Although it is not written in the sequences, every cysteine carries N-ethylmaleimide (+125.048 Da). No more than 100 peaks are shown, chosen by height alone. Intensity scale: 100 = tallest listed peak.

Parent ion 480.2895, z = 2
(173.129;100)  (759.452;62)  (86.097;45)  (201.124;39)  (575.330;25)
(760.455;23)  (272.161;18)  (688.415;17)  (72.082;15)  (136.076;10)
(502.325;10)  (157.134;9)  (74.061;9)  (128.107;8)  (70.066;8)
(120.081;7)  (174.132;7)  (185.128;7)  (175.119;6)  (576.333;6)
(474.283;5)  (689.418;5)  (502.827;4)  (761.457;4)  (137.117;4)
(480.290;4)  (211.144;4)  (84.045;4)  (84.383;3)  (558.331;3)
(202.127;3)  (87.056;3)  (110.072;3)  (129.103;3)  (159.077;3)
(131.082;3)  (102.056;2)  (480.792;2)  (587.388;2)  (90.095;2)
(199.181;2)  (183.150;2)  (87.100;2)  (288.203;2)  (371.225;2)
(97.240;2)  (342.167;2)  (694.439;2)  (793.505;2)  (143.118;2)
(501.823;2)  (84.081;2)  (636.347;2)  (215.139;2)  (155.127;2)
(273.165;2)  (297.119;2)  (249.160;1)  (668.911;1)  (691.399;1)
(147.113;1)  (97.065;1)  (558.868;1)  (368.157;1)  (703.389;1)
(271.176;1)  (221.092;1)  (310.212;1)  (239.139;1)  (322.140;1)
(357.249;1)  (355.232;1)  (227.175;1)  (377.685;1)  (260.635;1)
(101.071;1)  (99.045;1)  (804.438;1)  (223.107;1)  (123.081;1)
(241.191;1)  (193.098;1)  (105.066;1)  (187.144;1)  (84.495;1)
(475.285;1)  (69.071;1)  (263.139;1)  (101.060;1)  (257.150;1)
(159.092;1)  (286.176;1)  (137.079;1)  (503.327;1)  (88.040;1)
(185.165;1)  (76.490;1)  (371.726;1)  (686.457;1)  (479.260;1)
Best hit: SIAITWIR (confidence 99%)
PTMs: none
Theoretical neutral mass: 958.5600 Da
Mass error: +4.6 ppm
Cleavages seen: 6 of 7
Neutral mass: 958.564 Da
Annotated peaks: imm. T 74.061, imm. L/I 86.097, imm. L/I M+1 87.100, IA-28 internal 157.134, imm. W 159.092, a2 173.129, a2 M+1 174.132, y1 175.119, IA internal 185.128, IT-28 internal 187.144, b2 201.124, b2 M+1 202.127, IT internal 215.139, y2-17 271.176, b3 272.161, b3 M+1 273.165, AIT internal 286.176, y2 288.203, y6-18^2+ 371.225, y6-18^2+ M+1 371.726, y3 474.283, y3 M+1 475.285, prec^2+ 480.290, prec^2+ M+1 480.792, y4 575.330, y4 M+1 576.333, y5 688.415, y5 M+1 689.418, y6 759.452, y6 M+1 760.455, y6 M+2 761.457

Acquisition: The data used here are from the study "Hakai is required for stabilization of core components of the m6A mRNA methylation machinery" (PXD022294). The analysed material came from Drosophila melanogaster. Sample details: strain: S2R+; material: cells; silac mix: Hakai knockdown (heavy) vs lacZ control knockdown (light), forward. Protein cleavage by trypsin. Fragment spectra were generated by HCD and measured on Q Exactive Plus.